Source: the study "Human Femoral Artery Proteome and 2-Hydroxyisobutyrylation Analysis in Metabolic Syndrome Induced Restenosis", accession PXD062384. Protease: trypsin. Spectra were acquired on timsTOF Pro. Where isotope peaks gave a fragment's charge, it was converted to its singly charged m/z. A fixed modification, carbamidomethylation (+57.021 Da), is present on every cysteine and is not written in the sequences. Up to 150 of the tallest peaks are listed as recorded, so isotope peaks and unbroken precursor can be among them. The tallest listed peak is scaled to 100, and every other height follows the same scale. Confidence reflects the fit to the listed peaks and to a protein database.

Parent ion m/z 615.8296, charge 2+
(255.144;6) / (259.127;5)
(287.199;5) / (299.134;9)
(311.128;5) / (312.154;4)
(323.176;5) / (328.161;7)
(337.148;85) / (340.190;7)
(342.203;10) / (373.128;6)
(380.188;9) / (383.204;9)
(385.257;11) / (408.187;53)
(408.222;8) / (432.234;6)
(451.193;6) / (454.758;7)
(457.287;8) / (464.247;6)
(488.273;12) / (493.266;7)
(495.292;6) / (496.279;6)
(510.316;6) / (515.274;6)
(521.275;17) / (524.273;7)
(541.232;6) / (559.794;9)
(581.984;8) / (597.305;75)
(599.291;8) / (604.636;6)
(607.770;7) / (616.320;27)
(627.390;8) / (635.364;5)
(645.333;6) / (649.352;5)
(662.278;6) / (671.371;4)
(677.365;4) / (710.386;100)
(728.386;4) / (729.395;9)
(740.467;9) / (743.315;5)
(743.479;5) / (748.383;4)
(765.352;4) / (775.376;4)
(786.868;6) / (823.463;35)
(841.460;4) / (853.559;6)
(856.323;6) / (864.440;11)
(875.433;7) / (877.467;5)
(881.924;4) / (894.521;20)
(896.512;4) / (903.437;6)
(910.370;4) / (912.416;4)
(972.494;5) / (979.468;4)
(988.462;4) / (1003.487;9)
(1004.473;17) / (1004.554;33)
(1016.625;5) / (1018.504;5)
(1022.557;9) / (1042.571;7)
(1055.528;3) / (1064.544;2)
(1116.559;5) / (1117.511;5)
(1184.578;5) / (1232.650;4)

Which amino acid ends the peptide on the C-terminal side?
It is lysine (K).

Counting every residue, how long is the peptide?
The peptide has 10 residues.

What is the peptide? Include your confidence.
1. (pyro)-QPQAIITWYK (prob. 99%)

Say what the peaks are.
[(597.31, "y4"), (710.39, "y5"), (823.46, "y6"), (894.52, "y7"), (1022.56, "y8"), (337.15, "b3"), (408.19, "b4"), (521.28, "b5"), (877.47, "y7-NH3"), (1004.55, "y8-H2O")]